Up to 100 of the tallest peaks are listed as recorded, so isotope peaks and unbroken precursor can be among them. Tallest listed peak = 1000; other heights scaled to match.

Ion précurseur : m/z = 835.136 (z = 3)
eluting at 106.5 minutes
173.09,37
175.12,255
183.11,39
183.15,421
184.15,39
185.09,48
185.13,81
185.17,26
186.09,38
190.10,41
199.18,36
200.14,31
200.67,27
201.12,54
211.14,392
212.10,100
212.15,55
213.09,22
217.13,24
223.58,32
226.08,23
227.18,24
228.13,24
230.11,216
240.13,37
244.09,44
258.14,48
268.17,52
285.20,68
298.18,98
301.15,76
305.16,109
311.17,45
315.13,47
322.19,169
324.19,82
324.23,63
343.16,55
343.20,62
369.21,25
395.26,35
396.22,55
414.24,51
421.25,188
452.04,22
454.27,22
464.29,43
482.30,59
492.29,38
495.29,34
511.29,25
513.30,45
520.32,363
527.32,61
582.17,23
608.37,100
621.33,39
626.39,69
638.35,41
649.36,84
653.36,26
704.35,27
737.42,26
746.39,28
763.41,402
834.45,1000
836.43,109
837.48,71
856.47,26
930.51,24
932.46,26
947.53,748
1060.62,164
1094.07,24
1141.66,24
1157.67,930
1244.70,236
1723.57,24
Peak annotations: 175.12 (y1 +R), 322.19 (y2 +F), 421.25 (y3 +V), 520.32 (y4 +V), 649.36 (y5 +E), 763.41 (y6 +N), 947.53 (y8 +IA), 1060.62 (y9 +L), 1157.67 (y10 +P), 1244.70 (y11 +S), 185.13 (b2 +LA), 414.24 (b4 +TQ), 527.32 (b5 +L), 626.39 (b6 +V), 305.16 (y2-NH3), 930.51 (y8-NH3), 268.17 (b3-H2O), 396.22 (b4-H2O), 608.37 (b6-H2O), 737.42 (b7-NH3), 837.48 (b8-H2O), 173.09 (internal AT), 183.11 (internal LS-H2O), 183.15 (internal PL-CO), 185.09 (internal SP), 186.09 (internal AN), 199.18 (internal LI-CO), 200.14 (internal VQ-CO), 201.12 (internal LS), 211.14 (internal PL), 212.10 (internal TQ-H2O), 226.08 (internal NE-H2O), 227.18 (internal LI), 228.13 (internal VQ), 230.11 (internal TQ), 240.13 (internal SGL-H2O), 244.09 (internal NE), 258.14 (internal SGL), 298.18 (internal LSP), 301.15 (internal ATQ), 315.13 (internal ANE), 324.23 (internal PLI), 343.16 (internal NEV), 343.20 (internal TQL), 395.26 (internal PLIA), 638.35 (internal PLIANE), 184.15 (internal PL-CO M+1), 212.15 (internal PL M+1)
Potential peptides:
* LATQLVQTFSGLSPLIANEVVFR | 0.99
Formula: C115H187N29O33
Theoretical neutral mass: 2502.3846 Da
Matched intensity: 76%
Bond coverage: 14 of 22
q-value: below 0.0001

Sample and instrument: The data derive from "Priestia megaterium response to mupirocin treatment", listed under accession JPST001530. The sample analysed here came from Priestia megaterium NBRC 15308 = ATCC 14581. Recorded for this sample: strain: NBRC 15308 (ATCC 14581). Proteolytic enzyme: trypsin. These spectra were measured on Q Exactive.